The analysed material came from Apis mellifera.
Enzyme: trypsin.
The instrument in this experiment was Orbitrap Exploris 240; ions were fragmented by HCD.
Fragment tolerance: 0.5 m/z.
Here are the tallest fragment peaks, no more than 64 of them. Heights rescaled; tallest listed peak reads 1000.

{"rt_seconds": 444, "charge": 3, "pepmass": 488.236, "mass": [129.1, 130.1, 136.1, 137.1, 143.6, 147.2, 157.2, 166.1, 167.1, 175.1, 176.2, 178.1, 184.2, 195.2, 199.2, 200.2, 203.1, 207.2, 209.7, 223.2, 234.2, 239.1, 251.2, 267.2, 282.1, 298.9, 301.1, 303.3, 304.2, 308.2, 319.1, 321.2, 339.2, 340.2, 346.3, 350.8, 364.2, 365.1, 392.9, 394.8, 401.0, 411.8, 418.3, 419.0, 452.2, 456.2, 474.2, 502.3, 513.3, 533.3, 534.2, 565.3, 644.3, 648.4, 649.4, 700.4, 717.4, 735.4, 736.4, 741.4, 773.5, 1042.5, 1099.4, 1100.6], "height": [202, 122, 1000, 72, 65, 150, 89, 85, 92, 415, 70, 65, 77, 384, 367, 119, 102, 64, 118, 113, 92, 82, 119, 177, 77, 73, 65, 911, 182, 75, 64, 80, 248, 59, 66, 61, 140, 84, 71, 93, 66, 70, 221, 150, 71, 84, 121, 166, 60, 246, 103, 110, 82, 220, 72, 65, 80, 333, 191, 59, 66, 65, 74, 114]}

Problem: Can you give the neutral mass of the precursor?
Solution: Computed: 1461.686 Da. Method: (m/z − 1.00728) × 3.

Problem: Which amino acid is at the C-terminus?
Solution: That is arginine (R).

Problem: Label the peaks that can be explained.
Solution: [(175.1, "y1 +R"), (303.3, "y2 +K"), (418.3, "y3 +D"), (209.7, "y3^2"), (533.3, "y4 +D"), (267.2, "y4^2"), (648.4, "y5 +D"), (735.4, "y6 +S"), (1042.5, "y9 +SGY"), (1099.4, "y10 +G"), (364.2, "b3 +IIH"), (565.3, "b6 +GSG"), (157.2, "y1-H2O"), (717.4, "y6-H2O"), (346.3, "b3-H2O"), (199.2, "a2"), (136.1, "imm(Y)"), (534.2, "y4+i"), (649.4, "y5+i"), (736.4, "y6+i")]

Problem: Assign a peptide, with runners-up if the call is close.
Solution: IIHGSGYSDDDKR
Posterior probability: 0.99

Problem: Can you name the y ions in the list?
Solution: y1, y2, y3, y4, y5, y6, y9 and y10.